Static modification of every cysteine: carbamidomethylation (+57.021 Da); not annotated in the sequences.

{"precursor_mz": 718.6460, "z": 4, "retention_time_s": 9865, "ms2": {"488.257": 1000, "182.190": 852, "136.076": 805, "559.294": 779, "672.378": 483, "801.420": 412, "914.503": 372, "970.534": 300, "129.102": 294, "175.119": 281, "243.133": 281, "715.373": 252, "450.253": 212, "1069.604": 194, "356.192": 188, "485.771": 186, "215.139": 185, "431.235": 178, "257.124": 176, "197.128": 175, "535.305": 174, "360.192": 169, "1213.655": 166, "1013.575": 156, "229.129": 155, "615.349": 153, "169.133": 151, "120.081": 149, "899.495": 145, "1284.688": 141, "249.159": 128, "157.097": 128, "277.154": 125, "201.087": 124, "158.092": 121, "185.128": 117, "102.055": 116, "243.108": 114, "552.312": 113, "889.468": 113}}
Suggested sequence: VGAGAPVYLAAVLEYLAAEVLELAGNAAR, almost certain, 99%
Mods: none | Precursor mass error: +0.2 ppm | Intensity explained: 84% | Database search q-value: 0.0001
Assignments:
488.257	y_5
136.076	Imm-Y
559.294	y_6
672.378	y_7
801.420	y_8
914.503	y_9
970.534	b_11
129.102	a_2
175.119	y_1
243.133	internal-LE
715.373	b_8
1069.604	b_12
356.192	b_5
215.139	internal-LE-CO
431.235	y_4
257.124	internal-NAA
197.128	internal-PV
360.192	internal-PVY
1213.655	y_12
1013.575	y_10
229.129	y_2-NH3
615.349	internal-PVYLAA
169.133	internal-PV-CO
899.495	b_10
1284.688	y_13
249.159	internal-YL-CO
157.097	b_2
277.154	internal-YL
201.087	internal-AE
158.092	y_1-NH3
185.128	internal-LA
102.055	Imm-E
243.108	internal-AGN
552.312	b_7

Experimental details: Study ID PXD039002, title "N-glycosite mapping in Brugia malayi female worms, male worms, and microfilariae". The material is from Brugia malayi. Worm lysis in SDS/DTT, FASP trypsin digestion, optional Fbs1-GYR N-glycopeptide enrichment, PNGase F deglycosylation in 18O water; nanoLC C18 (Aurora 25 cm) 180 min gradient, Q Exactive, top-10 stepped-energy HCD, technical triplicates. Sample conditions: material: whole worms; time: adult male; treatment: PNGase F deglycosylation in 18O water; extract: total tryptic peptides (no enrichment). Proteolysis: trypsin. The measurements were made on Q Exactive.